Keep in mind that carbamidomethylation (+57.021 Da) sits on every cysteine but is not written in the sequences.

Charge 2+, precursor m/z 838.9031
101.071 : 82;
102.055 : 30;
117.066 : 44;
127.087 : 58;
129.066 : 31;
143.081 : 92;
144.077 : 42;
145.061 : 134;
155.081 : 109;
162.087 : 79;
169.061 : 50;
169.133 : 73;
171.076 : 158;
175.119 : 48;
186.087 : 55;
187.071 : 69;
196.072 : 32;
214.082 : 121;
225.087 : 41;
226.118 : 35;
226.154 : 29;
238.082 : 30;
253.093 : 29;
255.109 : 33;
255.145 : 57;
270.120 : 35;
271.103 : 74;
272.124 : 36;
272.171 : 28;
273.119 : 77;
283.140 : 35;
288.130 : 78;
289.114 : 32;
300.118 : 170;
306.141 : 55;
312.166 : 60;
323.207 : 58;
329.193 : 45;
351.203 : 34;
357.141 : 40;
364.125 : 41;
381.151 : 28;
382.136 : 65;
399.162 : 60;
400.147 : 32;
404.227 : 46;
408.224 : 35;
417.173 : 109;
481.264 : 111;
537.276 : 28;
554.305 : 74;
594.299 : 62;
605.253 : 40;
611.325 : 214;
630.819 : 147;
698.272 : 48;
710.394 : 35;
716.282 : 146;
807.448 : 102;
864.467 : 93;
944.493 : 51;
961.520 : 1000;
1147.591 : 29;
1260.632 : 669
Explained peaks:
175.119 → y1 +R
272.171 → y2 +P
329.193 → y3 +G
554.305 → y5 +PQ
611.325 → y6 +G
710.394 → y7 +V
807.448 → y8 +P
864.467 → y9 +G
961.520 → y10 +P
481.264 → y10++
1147.591 → y12 +GE
1260.632 → y13 +P[+15.9949]
630.819 → y13++
145.061 → b2 +GS
289.114 → b4 +SG
417.173 → b5 +Q
716.282 → b8 +P[+15.9949]GE
255.145 → y2-NH3
312.166 → y3-NH3
537.276 → y5-NH3
594.299 → y6-NH3
944.493 → y10-NH3
214.082 → b3-H2O
271.103 → b4-H2O
399.162 → b5-H2O
400.147 → b5-NH3
698.272 → b8-H2O
117.066 → a2
127.087 → internal PG-CO
143.081 → internal P[+15.9949]G-CO
155.081 → internal PG
169.061 → internal GE-H2O
171.076 → internal P[+15.9949]G
186.087 → internal GQ
187.071 → internal GE
226.118 → internal PQ
255.109 → internal SGQ-H2O
273.119 → internal SGQ
283.140 → internal GPQ
300.118 → internal P[+15.9949]GE
351.203 → internal PGPV
408.224 → internal PGPVG
101.071 → Imm-Q
102.055 → Imm-E
Ranked matches:
1) GSSGQP[+15.9949]GEPGPVGPQGPR 0.90
Modifications: oxidation on P6 | Formula: C69H109N23O26 | Precursor error: +0.1 ppm | Intensity explained: 84% | Backbone bonds with an ion: 13 of 17 | Protein: Bm11071 (bma-col-181, A0A0K0IQI8) | Protein positions: 169-186 | Neutral mass: 1675.792 Da | Order taken from the database: G1-S2, S3-G4, G7-E8, P14-Q15

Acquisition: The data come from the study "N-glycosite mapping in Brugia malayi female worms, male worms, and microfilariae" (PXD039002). The sample analysed here came from Brugia malayi. Conditions of this sample: material: whole worms; time: adult male; treatment: PNGase F deglycosylation in 18O water; extract: total tryptic peptides (no enrichment). Enzyme used for proteolysis: trypsin. Instrument = Q Exactive.